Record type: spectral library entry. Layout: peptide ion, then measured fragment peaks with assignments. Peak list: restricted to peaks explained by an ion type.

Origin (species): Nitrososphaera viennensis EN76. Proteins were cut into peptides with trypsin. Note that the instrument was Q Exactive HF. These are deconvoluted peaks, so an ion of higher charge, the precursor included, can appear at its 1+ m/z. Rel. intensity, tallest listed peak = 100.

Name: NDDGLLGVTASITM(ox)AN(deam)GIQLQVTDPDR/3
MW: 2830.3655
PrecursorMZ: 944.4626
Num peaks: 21
230.077 7 b2
242.149 7 internal IQ
286.141 6 internal DGL
387.198 100 y3
402.126 11 b4
487.216 13 a5
502.225 30 y4
515.211 13 b5
603.272 43 y5
668.284 6 b7-NH3
702.341 32 y6
784.385 10 b8
813.374 7 y7-NH3
830.398 22 y7
938.463 9 y17 2+
1071.546 56 y9
1184.635 8 y10
1241.649 14 y11
1356.675 34 y12
1427.712 21 y13
1574.762 7 y14
Confidence in the match: very strong